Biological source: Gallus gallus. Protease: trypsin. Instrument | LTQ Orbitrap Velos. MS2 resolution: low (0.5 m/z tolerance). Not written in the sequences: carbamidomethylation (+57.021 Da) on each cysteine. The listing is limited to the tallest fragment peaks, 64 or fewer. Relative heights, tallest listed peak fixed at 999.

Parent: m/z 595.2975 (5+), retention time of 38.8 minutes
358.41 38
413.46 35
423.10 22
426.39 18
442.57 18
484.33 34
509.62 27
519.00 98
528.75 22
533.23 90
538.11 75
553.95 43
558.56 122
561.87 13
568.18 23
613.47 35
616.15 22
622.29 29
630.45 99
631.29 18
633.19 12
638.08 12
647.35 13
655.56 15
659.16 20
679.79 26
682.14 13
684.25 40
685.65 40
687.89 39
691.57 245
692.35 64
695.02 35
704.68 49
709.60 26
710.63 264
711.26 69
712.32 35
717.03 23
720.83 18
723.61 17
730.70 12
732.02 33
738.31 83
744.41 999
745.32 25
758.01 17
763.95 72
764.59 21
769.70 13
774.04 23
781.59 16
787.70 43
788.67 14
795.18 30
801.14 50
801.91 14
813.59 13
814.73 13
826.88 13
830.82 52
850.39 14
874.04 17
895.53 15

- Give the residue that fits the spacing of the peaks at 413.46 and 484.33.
  A residue mass of 71.04, that of alanine (A), matches the observed gap of 70.87.

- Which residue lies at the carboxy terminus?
  Arginine, written R.

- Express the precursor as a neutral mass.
  Neutral mass: 2971.451 Da; formula: (m/z − 1.00728) × 5.

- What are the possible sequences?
  KLLAM(+15.99)GITGPEGHALSHSEDVEAEATHR, probability 98%

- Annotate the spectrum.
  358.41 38 ?
413.46 35 y3
423.10 22 ?
426.39 18 ?
442.57 18 ?
484.33 34 y4
509.62 27 ?
519.00 98 ?
528.75 22 ?
533.23 90 ?
538.11 75 ?
553.95 43 ?
558.56 122 ?
561.87 13 ?
568.18 23 ?
613.47 35 ?
616.15 22 ?
622.29 29 ?
630.45 99 b6
631.29 18 b6 M+1
633.19 12 ?
638.08 12 ?
647.35 13 ?
655.56 15 ?
659.16 20 ?
679.79 26 ?
682.14 13 ?
684.25 40 ?
685.65 40 ?
687.89 39 ?
691.57 245 ?
692.35 64 ?
695.02 35 ?
704.68 49 ?
709.60 26 ?
710.63 264 y20+++
711.26 69 ?
712.32 35 ?
717.03 23 ?
720.83 18 ?
723.61 17 ?
730.70 12 ?
732.02 33 ?
738.31 83 y21-H2O+++
744.41 999 y21+++ or b15-H2O++
745.32 25 ?
758.01 17 ?
763.95 72 ?
764.59 21 ?
769.70 13 ?
774.04 23 ?
781.59 16 ?
787.70 43 ?
788.67 14 ?
795.18 30 ?
801.14 50 ?
801.91 14 ?
813.59 13 ?
814.73 13 ?
826.88 13 ?
830.82 52 ?
850.39 14 ?
874.04 17 ?
895.53 15 ?

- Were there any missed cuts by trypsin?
  n = 1; after K1.

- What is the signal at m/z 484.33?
  The peak at m/z 484.33 is y4: the last 4 residues (ATHR), charge 1+.

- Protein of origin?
  Dihydropyrimidinase (DPYS, A0A8V0YK52), residues 250 to 277.